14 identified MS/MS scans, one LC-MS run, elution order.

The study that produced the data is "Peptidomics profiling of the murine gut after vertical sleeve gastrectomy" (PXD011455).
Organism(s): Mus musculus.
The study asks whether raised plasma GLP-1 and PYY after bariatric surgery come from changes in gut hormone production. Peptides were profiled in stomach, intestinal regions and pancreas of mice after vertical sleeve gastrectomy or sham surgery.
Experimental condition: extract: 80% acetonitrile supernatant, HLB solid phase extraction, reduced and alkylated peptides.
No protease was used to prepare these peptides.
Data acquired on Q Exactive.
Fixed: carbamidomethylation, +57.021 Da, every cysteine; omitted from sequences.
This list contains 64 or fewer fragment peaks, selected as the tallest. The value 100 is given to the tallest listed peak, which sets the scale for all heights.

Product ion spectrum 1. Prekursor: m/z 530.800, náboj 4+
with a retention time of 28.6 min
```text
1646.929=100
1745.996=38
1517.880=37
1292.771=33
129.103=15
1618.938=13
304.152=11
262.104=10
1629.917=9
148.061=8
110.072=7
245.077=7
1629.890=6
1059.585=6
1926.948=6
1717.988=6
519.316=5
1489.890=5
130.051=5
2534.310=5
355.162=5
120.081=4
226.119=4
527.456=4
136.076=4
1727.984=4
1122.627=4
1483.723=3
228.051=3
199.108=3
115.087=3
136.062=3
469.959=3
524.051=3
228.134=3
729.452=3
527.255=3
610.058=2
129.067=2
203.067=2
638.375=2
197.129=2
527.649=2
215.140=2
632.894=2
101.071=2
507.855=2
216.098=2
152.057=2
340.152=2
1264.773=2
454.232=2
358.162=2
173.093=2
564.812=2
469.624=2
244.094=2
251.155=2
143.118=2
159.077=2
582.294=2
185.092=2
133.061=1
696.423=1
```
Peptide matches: {"RPKHPIKHQGLPQEVLNE": "very likely, 90%"}
Calculated mass: 2119.1651 Da
Cleavages seen: 8 of 17
Protein match: Alpha-S1-casein (CSN1S1, P02662)
Position in protein: 16-33
What each peak is: [(101.07, "imm Q"), (110.07, "imm H"), (130.05, "y1-H2O"), (148.06, "y1"), (226.12, "PQ internal"), (228.13, "LN internal"), (244.09, "y2-H2O"), (245.08, "y2-NH3"), (251.16, "b4-H2O++"), (262.10, "y2"), (355.16, "PQE internal"), (358.16, "y3-NH3"), (454.23, "PQEV internal"), (519.32, "b4"), (638.38, "b11-NH3++"), (729.45, "b6"), (1264.77, "a11"), (1292.77, "b11"), (1489.89, "a13"), (1517.88, "b13"), (1618.94, "a14"), (1629.89, "b14-NH3"), (1646.93, "b14"), (1727.98, "b15-H2O"), (1746.00, "b15")]

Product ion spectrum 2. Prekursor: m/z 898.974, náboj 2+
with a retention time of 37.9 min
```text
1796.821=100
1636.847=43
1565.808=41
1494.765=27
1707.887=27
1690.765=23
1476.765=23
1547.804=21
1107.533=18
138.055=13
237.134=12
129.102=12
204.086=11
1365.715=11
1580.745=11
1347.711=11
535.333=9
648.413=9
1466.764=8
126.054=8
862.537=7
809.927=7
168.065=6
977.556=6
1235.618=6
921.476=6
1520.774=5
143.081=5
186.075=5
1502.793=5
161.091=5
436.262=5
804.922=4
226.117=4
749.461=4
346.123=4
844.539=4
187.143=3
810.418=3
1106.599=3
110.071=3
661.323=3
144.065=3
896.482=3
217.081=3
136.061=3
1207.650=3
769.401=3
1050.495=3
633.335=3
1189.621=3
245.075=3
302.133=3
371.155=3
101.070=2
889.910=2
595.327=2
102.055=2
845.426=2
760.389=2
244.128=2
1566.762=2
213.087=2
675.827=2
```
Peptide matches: {"VHKAVLTIDETGTEAAAA": "near certain, 99%"}
Calculated mass: 1795.9316 Da
Cleavages seen: 14 of 17
What each peak is: [(102.06, "imm E"), (110.07, "imm H"), (143.08, "y2-H2O"), (161.09, "y2"), (217.08, "DE-CO internal"), (237.13, "b2"), (245.08, "DE internal"), (302.13, "TEA internal"), (346.12, "DET internal"), (436.26, "b4"), (535.33, "b5"), (595.33, "b11-H2O++"), (648.41, "b6"), (749.46, "b7"), (809.93, "b16-H2O++"), (810.42, "b16-NH3++"), (844.54, "b8-H2O"), (845.43, "b17-H2O++"), (862.54, "b8"), (977.56, "b9"), (1106.60, "b10"), (1207.65, "b11"), (1347.71, "b13-H2O"), (1365.72, "b13"), (1466.76, "a14"), (1476.77, "b14-H2O"), (1494.77, "b14"), (1547.80, "b15-H2O"), (1565.81, "b15"), (1636.85, "b16"), (1707.89, "b17")]

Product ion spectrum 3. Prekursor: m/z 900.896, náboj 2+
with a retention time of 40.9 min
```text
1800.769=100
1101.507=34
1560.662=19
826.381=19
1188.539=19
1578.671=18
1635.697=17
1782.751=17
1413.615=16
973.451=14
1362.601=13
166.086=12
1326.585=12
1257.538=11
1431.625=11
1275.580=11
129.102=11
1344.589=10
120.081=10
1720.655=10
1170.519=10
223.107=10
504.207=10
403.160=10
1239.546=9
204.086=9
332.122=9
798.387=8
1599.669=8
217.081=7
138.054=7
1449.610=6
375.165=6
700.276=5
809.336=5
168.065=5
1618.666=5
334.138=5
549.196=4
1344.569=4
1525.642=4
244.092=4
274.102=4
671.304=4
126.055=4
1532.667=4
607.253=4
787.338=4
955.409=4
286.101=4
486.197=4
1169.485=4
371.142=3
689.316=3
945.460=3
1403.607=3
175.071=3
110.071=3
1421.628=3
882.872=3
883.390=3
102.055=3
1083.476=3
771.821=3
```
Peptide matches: {"[Gln->pyro-Glu]-QYGATKGHFQSSSSEGF": "near certain, 99%"}
Calculated mass: 1799.7751 Da
Cleavages seen: 13 of 16
What each peak is: [(102.06, "imm E"), (110.07, "imm H"), (120.08, "imm F"), (166.09, "y1"), (175.07, "SS internal"), (217.08, "SE internal"), (223.11, "y2"), (274.10, "SEG internal"), (332.12, "b3"), (334.14, "y3-H2O"), (375.17, "a4"), (403.16, "b4"), (486.20, "b5-H2O"), (504.21, "b5"), (689.32, "b7"), (700.28, "y7"), (798.39, "a8"), (826.38, "b8"), (945.46, "a9"), (973.45, "b9"), (1101.51, "b10"), (1169.49, "y11"), (1170.52, "b11-H2O"), (1188.54, "b11"), (1275.58, "b12"), (1344.59, "b13-H2O"), (1362.60, "b13"), (1431.63, "b14-H2O"), (1560.66, "b15-H2O"), (1578.67, "b15"), (1618.67, "b16-NH3"), (1635.70, "b16"), (1800.77, "parent")]

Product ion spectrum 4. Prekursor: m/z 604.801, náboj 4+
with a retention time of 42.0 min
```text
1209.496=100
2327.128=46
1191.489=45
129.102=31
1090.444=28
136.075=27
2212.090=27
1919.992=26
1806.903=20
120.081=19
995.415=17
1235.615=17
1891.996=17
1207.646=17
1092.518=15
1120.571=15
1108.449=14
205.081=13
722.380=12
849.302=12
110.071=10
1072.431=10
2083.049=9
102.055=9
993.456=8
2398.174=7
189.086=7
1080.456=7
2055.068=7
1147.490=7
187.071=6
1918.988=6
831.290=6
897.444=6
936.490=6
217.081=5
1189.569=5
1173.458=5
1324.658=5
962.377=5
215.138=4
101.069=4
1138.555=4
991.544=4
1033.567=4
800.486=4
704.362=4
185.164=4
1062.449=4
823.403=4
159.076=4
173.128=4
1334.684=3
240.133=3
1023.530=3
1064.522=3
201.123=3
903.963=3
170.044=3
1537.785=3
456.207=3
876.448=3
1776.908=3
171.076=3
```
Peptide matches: {"SEKEKFEDVPPHIRNIYEDA": "very likely, 90%"}
Calculated mass: 2415.1707 Da
Cleavages seen: 9 of 19
Protein match: Neutrophilic granule protein (Ngp, O08692)
Position in protein: 136-155
What each peak is: [(102.06, "imm E"), (110.07, "imm H"), (120.08, "imm F"), (136.08, "imm Y"), (187.07, "y2-H2O"), (189.09, "a2"), (205.08, "y2"), (217.08, "b2"), (456.21, "b4-H2O"), (903.96, "b15++"), (993.46, "b8"), (1064.52, "a9"), (1092.52, "b9"), (1189.57, "b10"), (1324.66, "y11"), (1806.90, "b15"), (1892.00, "a16"), (1919.99, "b16"), (2055.07, "a17"), (2083.05, "b17"), (2212.09, "b18"), (2327.13, "b19")]

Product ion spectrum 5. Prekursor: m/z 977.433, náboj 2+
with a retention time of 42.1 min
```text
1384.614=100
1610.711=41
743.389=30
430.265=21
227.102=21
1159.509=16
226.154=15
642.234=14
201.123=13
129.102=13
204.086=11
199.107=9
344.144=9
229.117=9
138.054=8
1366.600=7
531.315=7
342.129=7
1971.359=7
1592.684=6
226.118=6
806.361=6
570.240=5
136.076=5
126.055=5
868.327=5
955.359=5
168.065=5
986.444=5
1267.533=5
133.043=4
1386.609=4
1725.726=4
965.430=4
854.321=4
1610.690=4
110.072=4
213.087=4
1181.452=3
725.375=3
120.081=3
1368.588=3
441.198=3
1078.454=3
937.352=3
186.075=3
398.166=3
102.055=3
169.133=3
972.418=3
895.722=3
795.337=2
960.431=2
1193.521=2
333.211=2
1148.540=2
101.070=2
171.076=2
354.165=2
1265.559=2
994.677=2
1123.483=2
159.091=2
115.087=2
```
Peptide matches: {"DLDPEPQGDEDPDTPKSV": "near certain, 99%"}
Calculated mass: 1952.8487 Da
Cleavages seen: 9 of 17
What each peak is: [(101.07, "imm Q"), (102.06, "imm E"), (199.11, "TP internal"), (201.12, "a2"), (213.09, "DP internal"), (226.12, "PQ internal"), (226.15, "PK internal"), (227.10, "PE internal"), (229.12, "b2"), (333.21, "y3"), (342.13, "DPE internal"), (344.14, "b3"), (398.17, "PQGD internal"), (430.27, "y4"), (441.20, "b4"), (531.32, "y5"), (570.24, "b5"), (642.23, "PQGDED internal"), (725.38, "y7-H2O"), (743.39, "y7"), (1159.51, "y11"), (1366.60, "y13-H2O"), (1384.61, "y13"), (1592.68, "y15-H2O"), (1610.71, "y15"), (1725.73, "y16")]

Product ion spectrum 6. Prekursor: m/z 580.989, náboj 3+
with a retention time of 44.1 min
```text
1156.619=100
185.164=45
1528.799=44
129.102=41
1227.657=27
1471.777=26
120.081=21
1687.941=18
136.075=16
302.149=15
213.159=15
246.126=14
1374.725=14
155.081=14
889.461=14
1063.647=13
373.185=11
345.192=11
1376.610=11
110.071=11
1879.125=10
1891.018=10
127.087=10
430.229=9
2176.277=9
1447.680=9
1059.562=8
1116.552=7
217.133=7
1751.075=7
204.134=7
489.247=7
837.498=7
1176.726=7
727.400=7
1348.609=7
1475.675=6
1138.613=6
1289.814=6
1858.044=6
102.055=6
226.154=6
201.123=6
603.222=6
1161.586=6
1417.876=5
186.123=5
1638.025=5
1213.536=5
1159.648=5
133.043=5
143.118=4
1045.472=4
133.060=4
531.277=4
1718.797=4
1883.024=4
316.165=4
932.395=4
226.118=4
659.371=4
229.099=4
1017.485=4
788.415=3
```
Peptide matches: {"LVGPFAPGITEKTPEGK": "near certain, 99%"}
Calculated mass: 1739.9458 Da
Cleavages seen: 12 of 16
Protein match: Perilipin-3 (Plin3, Q9DBG5)
Position in protein: 421-437
What each peak is: [(102.06, "imm E"), (120.08, "imm F"), (127.09, "GP-CO internal"), (129.10, "y1-H2O"), (155.08, "GP internal"), (185.16, "a2"), (186.12, "y2-H2O"), (204.13, "y2"), (213.16, "b2"), (226.12, "APG internal"), (302.15, "GPF internal"), (316.17, "PFA internal"), (373.19, "GPFA internal"), (430.23, "y4"), (531.28, "y5"), (659.37, "y6"), (788.42, "y7"), (889.46, "y8"), (1059.56, "y10"), (1138.61, "y11-H2O"), (1156.62, "y11"), (1227.66, "y12"), (1374.73, "y13"), (1471.78, "y14"), (1528.80, "y15")]

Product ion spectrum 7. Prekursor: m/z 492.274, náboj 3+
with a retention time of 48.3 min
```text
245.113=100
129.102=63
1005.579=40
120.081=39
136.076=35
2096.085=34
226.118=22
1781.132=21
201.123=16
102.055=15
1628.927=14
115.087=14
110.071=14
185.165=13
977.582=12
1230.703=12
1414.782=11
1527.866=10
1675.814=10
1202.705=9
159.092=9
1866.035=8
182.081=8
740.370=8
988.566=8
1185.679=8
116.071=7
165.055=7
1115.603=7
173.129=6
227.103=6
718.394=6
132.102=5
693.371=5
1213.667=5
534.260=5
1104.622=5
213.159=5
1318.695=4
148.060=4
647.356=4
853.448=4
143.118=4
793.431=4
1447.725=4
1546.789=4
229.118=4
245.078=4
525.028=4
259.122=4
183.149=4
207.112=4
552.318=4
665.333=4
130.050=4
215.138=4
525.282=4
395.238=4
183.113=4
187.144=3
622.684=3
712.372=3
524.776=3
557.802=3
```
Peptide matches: {"KNFFQKLVPQPE": "very likely, 90%"}
Calculated mass: 1473.7980 Da
Cleavages seen: 5 of 11
Protein match: Cathelicidin antimicrobial peptide (Camp, P51437)
Position in protein: 161-172
What each peak is: [(102.06, "imm E"), (120.08, "imm F"), (130.05, "y1-H2O"), (148.06, "y1"), (226.12, "b2-NH3"), (227.10, "y2-H2O"), (245.11, "y2"), (665.33, "b5"), (793.43, "b6"), (988.57, "b8-NH3"), (1005.58, "b8"), (1202.71, "a10"), (1213.67, "b10-NH3"), (1230.70, "b10")]

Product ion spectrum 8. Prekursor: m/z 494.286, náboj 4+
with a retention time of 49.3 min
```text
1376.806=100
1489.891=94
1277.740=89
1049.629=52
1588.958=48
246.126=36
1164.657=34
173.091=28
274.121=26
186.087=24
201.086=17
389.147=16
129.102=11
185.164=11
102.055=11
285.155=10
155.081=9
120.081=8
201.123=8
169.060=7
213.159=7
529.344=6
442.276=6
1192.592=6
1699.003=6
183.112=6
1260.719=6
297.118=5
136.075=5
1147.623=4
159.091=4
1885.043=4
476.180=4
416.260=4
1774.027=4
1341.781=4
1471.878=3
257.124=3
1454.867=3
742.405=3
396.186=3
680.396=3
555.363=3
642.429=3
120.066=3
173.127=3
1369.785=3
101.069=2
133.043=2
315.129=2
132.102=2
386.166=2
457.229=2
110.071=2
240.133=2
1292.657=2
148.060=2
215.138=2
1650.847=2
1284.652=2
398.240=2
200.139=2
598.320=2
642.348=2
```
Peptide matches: {"AEGQVLVLDGRGHLLGRLA": "near certain, 99%"}
Calculated mass: 1973.1170 Da
Cleavages seen: 10 of 18
Protein match: Large ribosomal subunit protein uL13 (Rpl13a, P19253)
Position in protein: 2-20
What each peak is: [(101.07, "imm Q"), (102.06, "imm E"), (110.07, "imm H"), (173.09, "a2"), (185.16, "VL-CO internal"), (186.09, "GQ internal"), (201.09, "b2"), (213.16, "VL internal"), (285.16, "GQV internal"), (297.12, "EGQ-H2O internal"), (315.13, "EGQ internal"), (386.17, "b4"), (398.24, "GQVL internal"), (416.26, "y4"), (529.34, "y5"), (598.32, "b6"), (642.43, "y6"), (680.40, "y13-NH3++"), (1049.63, "y10"), (1147.62, "y11-NH3"), (1164.66, "y11"), (1260.72, "y12-NH3"), (1277.74, "y12"), (1376.81, "y13"), (1471.88, "y14-H2O"), (1489.89, "y14"), (1588.96, "y15"), (1699.00, "y16-H2O"), (1774.03, "y17")]

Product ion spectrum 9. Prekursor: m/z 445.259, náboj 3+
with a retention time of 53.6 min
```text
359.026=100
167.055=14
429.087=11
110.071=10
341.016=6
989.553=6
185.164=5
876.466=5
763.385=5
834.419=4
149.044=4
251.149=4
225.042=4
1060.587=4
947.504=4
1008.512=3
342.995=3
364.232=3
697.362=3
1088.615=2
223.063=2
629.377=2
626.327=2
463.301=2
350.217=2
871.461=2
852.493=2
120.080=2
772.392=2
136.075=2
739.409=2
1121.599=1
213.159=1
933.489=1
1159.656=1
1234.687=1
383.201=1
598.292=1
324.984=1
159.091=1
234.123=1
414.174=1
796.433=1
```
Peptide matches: {"VLLHVLFEHAVG": "very likely, 90%"}
Calculated mass: 1332.7554 Da
Cleavages seen: 8 of 11
Protein match: Nucleolar protein 56 (Nop56, Q9D6Z1)
Position in protein: 2-13
What each peak is: [(110.07, "imm H"), (120.08, "imm F"), (185.16, "a2"), (213.16, "b2"), (383.20, "y4"), (463.30, "b4"), (772.39, "y7"), (871.46, "y8"), (1008.51, "y9"), (1088.62, "b9"), (1121.60, "y10"), (1159.66, "b10"), (1234.69, "y11")]

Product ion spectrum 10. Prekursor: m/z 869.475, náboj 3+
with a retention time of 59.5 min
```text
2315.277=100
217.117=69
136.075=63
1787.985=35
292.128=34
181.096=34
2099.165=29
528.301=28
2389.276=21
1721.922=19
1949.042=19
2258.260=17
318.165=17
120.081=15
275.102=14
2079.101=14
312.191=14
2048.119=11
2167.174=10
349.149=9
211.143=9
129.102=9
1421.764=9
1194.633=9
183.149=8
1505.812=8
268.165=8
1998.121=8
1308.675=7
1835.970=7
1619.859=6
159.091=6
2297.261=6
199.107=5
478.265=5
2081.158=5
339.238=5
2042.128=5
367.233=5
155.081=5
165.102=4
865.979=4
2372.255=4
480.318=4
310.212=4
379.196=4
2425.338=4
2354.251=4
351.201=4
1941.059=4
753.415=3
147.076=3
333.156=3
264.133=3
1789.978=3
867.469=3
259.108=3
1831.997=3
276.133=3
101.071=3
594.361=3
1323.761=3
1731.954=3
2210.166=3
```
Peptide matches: {"YQGPIVLNPWDQVKRNAVPITPT": "very likely, 90%"}
Calculated mass: 2605.4017 Da
Cleavages seen: 10 of 22
Protein match: Alpha-S2-casein (CSN1S2, P02663)
Position in protein: 115-137
What each peak is: [(101.07, "imm Q"), (136.08, "imm Y"), (155.08, "GP internal"), (159.09, "imm W"), (183.15, "PI-CO internal"), (199.11, "y2-H2O"), (211.14, "PI internal"), (217.12, "y2"), (264.13, "a2"), (268.17, "GPI internal"), (275.10, "b2-NH3"), (292.13, "b2"), (310.21, "PIV internal"), (312.19, "PIT internal"), (318.17, "y3"), (349.15, "b3"), (367.23, "GPIV internal"), (528.30, "y5"), (867.47, "b8-H2O"), (1323.76, "y12"), (1421.76, "y13-NH3"), (1721.92, "y15"), (1835.97, "y16"), (1949.04, "y17"), (2048.12, "y18"), (2079.10, "b18"), (2258.26, "y20"), (2297.26, "y21-H2O"), (2315.28, "y21"), (2425.34, "y22-H2O")]

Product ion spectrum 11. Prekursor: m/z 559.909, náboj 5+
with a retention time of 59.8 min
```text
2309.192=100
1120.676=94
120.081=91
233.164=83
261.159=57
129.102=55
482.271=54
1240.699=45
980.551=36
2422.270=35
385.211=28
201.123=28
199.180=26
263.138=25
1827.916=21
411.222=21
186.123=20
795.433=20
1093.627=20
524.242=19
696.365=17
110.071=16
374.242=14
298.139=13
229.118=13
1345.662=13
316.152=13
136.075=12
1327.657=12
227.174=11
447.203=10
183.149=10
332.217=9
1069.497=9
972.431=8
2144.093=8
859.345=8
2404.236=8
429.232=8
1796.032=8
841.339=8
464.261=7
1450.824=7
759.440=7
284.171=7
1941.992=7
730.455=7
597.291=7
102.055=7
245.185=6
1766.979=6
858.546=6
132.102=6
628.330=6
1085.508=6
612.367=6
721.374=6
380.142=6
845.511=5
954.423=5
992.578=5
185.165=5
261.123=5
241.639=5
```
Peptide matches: {"LFIIFEEHTQSPIFLGKVVDPTHK": "near certain, 99%"}
Calculated mass: 2794.5058 Da
Cleavages seen: 14 of 23
Protein match: Alpha-1-antitrypsin 1-1 (Serpina1a, P07758)
Position in protein: 390-413
What each peak is: [(102.06, "imm E"), (110.07, "imm H"), (120.08, "imm F"), (129.10, "y1-H2O"), (186.12, "GK internal"), (199.18, "II-CO internal"), (227.17, "II internal"), (233.16, "a2"), (241.64, "y4++"), (261.16, "b2"), (284.17, "y2"), (374.24, "b3"), (411.22, "VVDP internal"), (464.26, "y4-H2O"), (482.27, "y4"), (597.29, "y5"), (696.37, "y6"), (721.37, "y19+++"), (795.43, "y7"), (980.55, "y9"), (1093.63, "y10"), (1240.70, "y11"), (1327.66, "b11-H2O"), (1345.66, "b11"), (1450.82, "y13"), (1766.98, "y16"), (2144.09, "y19-H2O"), (2309.19, "y20"), (2404.24, "y21-H2O"), (2422.27, "y21")]

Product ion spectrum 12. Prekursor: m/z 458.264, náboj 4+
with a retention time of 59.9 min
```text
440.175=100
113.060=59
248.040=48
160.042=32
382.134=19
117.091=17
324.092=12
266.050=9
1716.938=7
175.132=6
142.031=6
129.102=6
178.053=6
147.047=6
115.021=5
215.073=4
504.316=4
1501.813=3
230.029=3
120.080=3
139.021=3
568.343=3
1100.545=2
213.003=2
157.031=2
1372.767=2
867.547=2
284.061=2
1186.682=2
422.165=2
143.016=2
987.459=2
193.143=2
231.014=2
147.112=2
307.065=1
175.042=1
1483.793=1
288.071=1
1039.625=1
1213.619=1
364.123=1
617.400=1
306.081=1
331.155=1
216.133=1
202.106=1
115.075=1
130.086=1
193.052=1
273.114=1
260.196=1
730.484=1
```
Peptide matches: {"ISKEWFTAHIIPFLK": "very likely, 90%"}
Calculated mass: 1829.0240 Da
Cleavages seen: 11 of 14
Protein match: Palmitoyl-protein thioesterase 1 (Ppt1, O88531)
Position in protein: 292-306
What each peak is: [(120.08, "imm F"), (129.10, "y1-H2O"), (130.09, "y1-NH3"), (147.11, "y1"), (260.20, "y2"), (504.32, "y4"), (617.40, "y5"), (730.48, "y6"), (867.55, "y7"), (1039.63, "y9"), (1100.55, "b9"), (1186.68, "y10"), (1213.62, "b10"), (1372.77, "y11"), (1483.79, "y12-H2O"), (1501.81, "y12"), (1716.94, "y14")]

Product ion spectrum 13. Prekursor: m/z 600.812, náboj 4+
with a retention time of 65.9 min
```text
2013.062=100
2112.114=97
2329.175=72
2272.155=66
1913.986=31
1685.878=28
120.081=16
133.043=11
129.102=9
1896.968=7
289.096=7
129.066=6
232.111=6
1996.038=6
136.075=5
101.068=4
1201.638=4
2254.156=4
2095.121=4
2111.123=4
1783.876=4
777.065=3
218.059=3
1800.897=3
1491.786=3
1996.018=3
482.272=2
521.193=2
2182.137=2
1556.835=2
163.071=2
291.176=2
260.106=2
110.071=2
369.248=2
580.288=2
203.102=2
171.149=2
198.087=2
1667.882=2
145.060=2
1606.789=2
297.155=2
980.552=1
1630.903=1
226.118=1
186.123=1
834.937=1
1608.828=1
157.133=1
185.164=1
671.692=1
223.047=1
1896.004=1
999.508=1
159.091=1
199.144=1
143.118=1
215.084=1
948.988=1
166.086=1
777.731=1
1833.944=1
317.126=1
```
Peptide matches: {"AGCVVLDEAFRRYRNLLFGSG": "very likely, 90%"}
Calculated mass: 2399.2168 Da
Cleavages seen: 9 of 20
Protein match: Beta-hexosaminidase subunit alpha (Hexa, P29416)
Position in protein: 56-76
What each peak is: [(120.08, "imm F"), (129.07, "b2"), (133.04, "imm C(cam)"), (136.08, "imm Y"), (145.06, "y2-H2O"), (163.07, "y2"), (171.15, "VV-CO internal"), (199.14, "VV internal"), (218.06, "GC internal"), (232.11, "CV-CO internal"), (260.11, "CV internal"), (289.10, "b3"), (317.13, "GCV internal"), (671.69, "y17+++"), (777.07, "y20+++"), (834.94, "y14-NH3++"), (948.99, "y16-NH3++"), (1556.84, "y13"), (1667.88, "y14-H2O"), (1685.88, "y14"), (1783.88, "y15-NH3"), (1800.90, "y15"), (1896.97, "y16-NH3"), (1913.99, "y16"), (1996.04, "y17-NH3"), (2013.06, "y17"), (2095.12, "y18-NH3"), (2112.11, "y18"), (2254.16, "y19-H2O"), (2272.16, "y19"), (2329.18, "y20")]

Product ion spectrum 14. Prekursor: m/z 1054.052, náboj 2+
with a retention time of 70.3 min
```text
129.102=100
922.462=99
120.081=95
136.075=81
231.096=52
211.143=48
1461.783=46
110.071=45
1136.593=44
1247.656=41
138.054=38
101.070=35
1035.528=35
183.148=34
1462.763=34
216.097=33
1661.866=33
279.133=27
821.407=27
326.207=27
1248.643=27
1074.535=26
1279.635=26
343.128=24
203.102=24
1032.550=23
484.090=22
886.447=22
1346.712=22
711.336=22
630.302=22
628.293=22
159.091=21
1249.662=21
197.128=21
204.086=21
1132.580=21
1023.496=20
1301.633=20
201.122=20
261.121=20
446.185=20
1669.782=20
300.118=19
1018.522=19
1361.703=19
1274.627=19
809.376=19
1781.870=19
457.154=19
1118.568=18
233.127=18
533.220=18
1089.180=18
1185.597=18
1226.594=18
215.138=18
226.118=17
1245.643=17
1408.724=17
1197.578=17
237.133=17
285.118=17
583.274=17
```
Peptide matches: {"TESQSLTLTDVENLHLPLP": "very likely, 90%"}
Calculated mass: 2106.0845 Da
Cleavages seen: 6 of 18
Protein match: Beta-casein (CSN2, P02666)
Position in protein: 135-153
What each peak is: [(101.07, "imm Q"), (110.07, "imm H"), (203.10, "a2"), (211.14, "y2-H2O"), (231.10, "b2"), (300.12, "b3-H2O"), (326.21, "y3"), (446.19, "b4"), (533.22, "b5"), (628.29, "b6-H2O"), (1247.66, "y11"), (1461.78, "y13"), (1781.87, "b16")]